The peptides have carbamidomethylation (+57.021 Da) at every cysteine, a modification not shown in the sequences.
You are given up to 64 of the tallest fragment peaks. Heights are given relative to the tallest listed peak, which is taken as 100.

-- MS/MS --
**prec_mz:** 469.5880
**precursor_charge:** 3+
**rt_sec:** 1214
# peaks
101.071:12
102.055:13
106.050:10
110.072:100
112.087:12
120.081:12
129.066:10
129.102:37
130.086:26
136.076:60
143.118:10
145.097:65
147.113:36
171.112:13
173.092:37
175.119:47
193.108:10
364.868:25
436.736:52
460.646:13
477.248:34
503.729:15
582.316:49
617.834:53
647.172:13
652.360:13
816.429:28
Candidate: TAAPIHTQNQAVR, probability 0.90
PTMs: none | Matched intensity: 57% | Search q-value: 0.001 | Measured neutral mass: 1405.742 Da | Residues the ladder does not order: T1-A2, P4-I5, T7-V12
Explained peaks:
110.072 imm. H
145.097 a2
617.834 y11++
582.316 y10++
175.119 y1
173.092 b2
477.248 y8++
816.429 y7
171.112 internal AV
101.071 imm. Q
112.087 imm. R-NH3
143.118 internal AV-CO

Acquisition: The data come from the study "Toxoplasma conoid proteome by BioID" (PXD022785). The sample under study is from Toxoplasma gondii RH. About 2 billion tachyzoites given 150 µM biotin for 24 h, lysed in RIPA, streptavidin magnetic bead enrichment, on-bead trypsin digestion, C18 desalting; nano-UPLC C18 30-min gradient, Q Exactive DDA top-20 HCD, positive mode. Conditions of this sample: strain: RH Δku80 TATi; material: tachyzoites; treatment: biotin; dose: 150 µM; time: 24 h; medium: ED1 medium in human foreskin fibroblasts; extract: streptavidin pulldown. Proteins were digested with trypsin. Instrument = Q Exactive.